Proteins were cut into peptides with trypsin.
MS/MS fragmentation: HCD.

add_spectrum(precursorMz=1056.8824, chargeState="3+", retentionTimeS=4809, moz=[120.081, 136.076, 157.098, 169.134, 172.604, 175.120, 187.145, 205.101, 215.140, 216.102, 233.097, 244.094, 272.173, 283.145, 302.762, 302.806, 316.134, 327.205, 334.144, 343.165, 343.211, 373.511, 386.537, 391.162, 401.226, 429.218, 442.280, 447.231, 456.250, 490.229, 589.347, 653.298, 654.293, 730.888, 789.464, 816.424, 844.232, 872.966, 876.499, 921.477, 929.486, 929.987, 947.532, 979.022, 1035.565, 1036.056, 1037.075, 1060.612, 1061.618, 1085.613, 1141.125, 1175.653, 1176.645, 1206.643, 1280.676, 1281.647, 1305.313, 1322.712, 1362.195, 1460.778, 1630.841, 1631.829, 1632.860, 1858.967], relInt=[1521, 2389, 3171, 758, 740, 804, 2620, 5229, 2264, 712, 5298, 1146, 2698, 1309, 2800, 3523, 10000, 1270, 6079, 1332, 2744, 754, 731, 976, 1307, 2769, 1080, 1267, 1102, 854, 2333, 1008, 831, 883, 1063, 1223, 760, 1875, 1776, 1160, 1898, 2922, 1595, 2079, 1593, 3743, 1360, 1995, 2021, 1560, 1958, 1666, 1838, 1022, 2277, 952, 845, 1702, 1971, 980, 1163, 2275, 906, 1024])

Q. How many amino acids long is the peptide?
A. It has 28 residues.

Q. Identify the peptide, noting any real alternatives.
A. TMTIYFDQVLVNIGNHFDLASSIFVAPR 0.99

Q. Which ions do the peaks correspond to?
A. y1 (175.120), y2 (272.173), y3 (343.211), y4 (442.280), y5 (589.347), y7 (789.464), y8 (876.499), y9 (947.532), y10 (1060.612), y11 (1175.653), y12 (1322.712), y15 (1630.841), y17^2 (929.486), y18^2 (979.022), y19^2 (1035.565), y22^2 (1206.643), b2 (233.097), b3 (334.144), b4 (447.231), b3-H2O (316.134), b4-H2O (429.218), b23-H2O^2 (1281.647), a2 (205.101), internal TI-CO (187.145), internal TI (215.140), internal DQ (244.094), internal LVN (327.205), internal DQV (343.165), internal FDQ (391.162), internal DQVL (456.250), internal FDQV (490.229), immonium F (120.081), immonium Y (136.076), y17^2 iso1 (929.987), y10 iso1 (1061.618)

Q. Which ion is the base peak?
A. The peak at m/z 316.134 is b3-H2O: the first 3 residues (TMT), charge 1+ after loss of water.